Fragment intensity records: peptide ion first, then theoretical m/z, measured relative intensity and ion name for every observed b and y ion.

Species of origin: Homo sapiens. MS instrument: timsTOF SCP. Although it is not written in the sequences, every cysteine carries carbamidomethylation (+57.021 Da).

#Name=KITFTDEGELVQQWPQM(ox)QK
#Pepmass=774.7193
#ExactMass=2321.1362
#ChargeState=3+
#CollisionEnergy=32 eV
m/z (Th)	Int.	Annotation
275.171	46	y2
324.163	49	y5²⁺
417.202	42	y6²⁺
422.207	43	y3
446.724	59	b8²⁺
490.302	29	b4
545.261	35	y8²⁺
550.265	7	y4
567.787	54	b10²⁺
591.350	18	b5
594.795	34	y9²⁺
617.322	78	b11²⁺
647.318	100	y5
681.351	39	b12²⁺
706.377	4	b6
745.380	23	b13²⁺
833.397	45	y6
835.420	33	b7
838.420	30	b14²⁺
950.976	31	b16²⁺
961.456	17	y7
1021.484	15	b9
1024.493	33	b17²⁺
1088.523	20	b18²⁺
1089.515	33	y8
1134.568	50	b10
1233.636	13	b11

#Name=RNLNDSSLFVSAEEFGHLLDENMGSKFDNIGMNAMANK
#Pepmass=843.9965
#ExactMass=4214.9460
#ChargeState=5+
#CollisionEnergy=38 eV
m/z (Th)	Int.	Annotation
261.156	72	y2
307.156	83	b5²⁺
332.193	71	y3
384.235	48	b3
450.730	89	b8²⁺
463.233	34	y4
498.278	70	b4
524.265	66	b9²⁺
534.270	61	y5
573.799	100	b10²⁺
613.305	63	b5
617.315	93	b11²⁺
648.313	36	y6
700.337	80	b6
717.355	77	b13²⁺
727.350	52	y13²⁺
779.354	35	y7
787.369	57	b7
799.377	69	y15²⁺
836.375	82	y8
900.453	53	b8
1047.522	72	b9
1065.534	32	b19²⁺
1123.048	7	b20²⁺

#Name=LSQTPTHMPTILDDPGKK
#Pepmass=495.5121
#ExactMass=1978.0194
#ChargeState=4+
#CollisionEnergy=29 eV
m/z (Th)	Int.	Annotation
332.229	72	y3
429.282	35	y4
544.309	100	y5
659.336	57	y6
772.420	21	y7
896.429	12	b8
1083.604	33	y10

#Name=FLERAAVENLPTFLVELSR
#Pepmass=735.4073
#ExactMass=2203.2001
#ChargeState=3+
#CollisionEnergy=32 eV
m/z (Th)	Int.	Annotation
261.160	74	b2
375.235	54	y3
390.202	28	b3
504.278	63	y4
515.769	69	b9²⁺
531.303	100	y9²⁺
546.303	40	b4
572.311	72	b10²⁺
587.845	74	y10²⁺
603.346	68	y5
688.378	20	b6
716.430	60	y6
787.446	39	b7
863.499	32	y7
916.489	85	b8
964.546	57	y8
1030.532	52	b9
1061.599	98	y9
1143.616	38	b10

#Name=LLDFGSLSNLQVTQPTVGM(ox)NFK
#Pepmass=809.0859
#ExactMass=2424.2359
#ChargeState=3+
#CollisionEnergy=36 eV
m/z (Th)	Int.	Annotation
342.202	64	b3
408.224	45	y3
455.229	89	y8²⁺
489.271	35	b4
546.292	39	b5
555.260	44	y4
612.281	84	y5
633.324	82	b6
711.349	57	y6
746.408	38	b7
812.397	93	y7
833.440	41	b8
909.450	100	y8
947.483	59	b9
1037.508	34	y9
1060.567	41	b10
1188.626	43	b11
1287.694	41	b12

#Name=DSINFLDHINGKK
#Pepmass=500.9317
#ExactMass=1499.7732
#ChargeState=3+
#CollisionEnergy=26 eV
m/z (Th)	Int.	Annotation
348.711	93	y6²⁺
430.193	30	b4
446.272	60	y4
462.767	44	y8²⁺
536.301	88	y9²⁺
559.356	80	y5
593.322	100	y10²⁺
649.864	67	y11²⁺
677.841	49	b12²⁺
693.380	61	y12²⁺
696.415	94	y6
811.442	31	y7
924.526	41	y8